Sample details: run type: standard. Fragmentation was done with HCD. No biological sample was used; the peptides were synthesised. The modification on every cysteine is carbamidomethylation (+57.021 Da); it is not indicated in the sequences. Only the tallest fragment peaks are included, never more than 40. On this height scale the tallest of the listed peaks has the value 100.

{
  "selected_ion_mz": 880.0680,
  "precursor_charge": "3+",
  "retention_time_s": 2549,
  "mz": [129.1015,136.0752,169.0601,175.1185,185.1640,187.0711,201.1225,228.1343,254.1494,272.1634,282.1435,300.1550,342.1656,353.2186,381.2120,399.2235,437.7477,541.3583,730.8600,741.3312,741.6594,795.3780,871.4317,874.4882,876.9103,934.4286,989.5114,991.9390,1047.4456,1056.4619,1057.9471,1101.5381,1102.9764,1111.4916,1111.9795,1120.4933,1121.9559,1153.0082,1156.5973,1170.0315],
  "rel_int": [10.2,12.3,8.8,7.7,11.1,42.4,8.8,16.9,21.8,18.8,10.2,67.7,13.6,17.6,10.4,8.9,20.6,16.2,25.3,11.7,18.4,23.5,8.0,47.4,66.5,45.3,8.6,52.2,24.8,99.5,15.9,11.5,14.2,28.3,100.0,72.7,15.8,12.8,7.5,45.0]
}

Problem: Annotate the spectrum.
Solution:
* 175.1185 = y1+
* 541.3583 = y4+
* 874.4882 = y7+
* 437.7477 = y7++
* 989.5114 = y8+
* 730.8600 = y12++
* 795.3780 = y13++
* 876.9103 = y14++
* 934.4286 = y15++
* 991.9390 = y16++
* 1056.4619 = y17++
* 1120.4933 = y18++
* 1170.0315 = y19++
* 187.0711 = b2+
* 300.1550 = b3+
* 399.2235 = b4+
* 1101.5381 = y9-NH3+
* 1047.4456 = y17-H2O++
* 1111.4916 = y18-H2O++
* 1111.9795 = y18-NH3++
* 169.0601 = b2-H2O+
* 282.1435 = b3-H2O+
* 381.2120 = b4-H2O+
* 272.1634 = a3+
* 228.1343 = internal-VQ
* 136.0752 = Y immonium

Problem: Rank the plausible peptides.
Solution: EGIVQEDDYENEVEDFGELRPR, confident, 99%

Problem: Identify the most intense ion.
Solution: That's y18-NH3++ at m/z 1111.9795, in other words the last 18 residues (QEDDYENEVEDFGELRPR), charge 2+ after loss of ammonia.

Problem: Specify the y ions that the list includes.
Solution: y1, y4, y7, y8, y12, y13, y14, y15, y16, y17, y18 and y19.

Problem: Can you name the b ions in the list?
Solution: b2, b3 and b4.